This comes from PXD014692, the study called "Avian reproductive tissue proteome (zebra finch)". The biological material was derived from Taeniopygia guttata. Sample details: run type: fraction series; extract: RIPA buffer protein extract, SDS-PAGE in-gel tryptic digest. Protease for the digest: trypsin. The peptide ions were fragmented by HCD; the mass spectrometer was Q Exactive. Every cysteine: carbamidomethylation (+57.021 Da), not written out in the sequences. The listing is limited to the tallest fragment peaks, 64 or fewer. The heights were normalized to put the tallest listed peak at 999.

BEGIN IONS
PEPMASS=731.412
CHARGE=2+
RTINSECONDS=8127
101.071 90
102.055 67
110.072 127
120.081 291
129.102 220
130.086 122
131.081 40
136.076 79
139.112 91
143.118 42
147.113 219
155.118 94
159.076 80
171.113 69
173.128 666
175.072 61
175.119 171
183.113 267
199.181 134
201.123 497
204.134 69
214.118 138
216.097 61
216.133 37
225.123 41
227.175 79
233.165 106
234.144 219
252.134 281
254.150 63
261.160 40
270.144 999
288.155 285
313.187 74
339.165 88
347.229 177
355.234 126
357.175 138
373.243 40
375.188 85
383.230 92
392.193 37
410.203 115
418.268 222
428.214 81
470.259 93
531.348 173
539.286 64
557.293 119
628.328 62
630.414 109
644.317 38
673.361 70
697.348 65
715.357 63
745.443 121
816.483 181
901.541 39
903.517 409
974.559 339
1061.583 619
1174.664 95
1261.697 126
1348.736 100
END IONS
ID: ISSLSASADVLALSK, 99%
Modified residues: none | Elemental formula: C63H112N16O23 | Calculated monoisotopic mass: 1460.8086 Da | Share of listed intensity explained: 67% | Bonds covered: 14 of 14 | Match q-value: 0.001 | Neutral mass: 1460.809 Da | Specificity: one end was not made by the enzyme | Stretches of unproven order: none
Assigned peaks: 147.113 y1, 234.144 y2, 347.229 y3, 418.268 y4, 531.348 y5, 630.414 y6, 745.443 y7, 816.483 y8, 903.517 y9, 974.559 y10, 1061.583 y11, 1174.664 y12, 1261.697 y13, 1348.736 y14, 201.123 b2, 288.155 b3, 129.102 y1-H2O, 130.086 y1-NH3, 216.133 y2-H2O, 183.113 b2-H2O, 270.144 b3-H2O, 383.230 b4-H2O, 470.259 b5-H2O, 628.328 b7-H2O, 173.128 a2, 131.081 internal-SA-CO, 159.076 internal-SA, 175.072 internal-SS, 375.188 internal-SSLS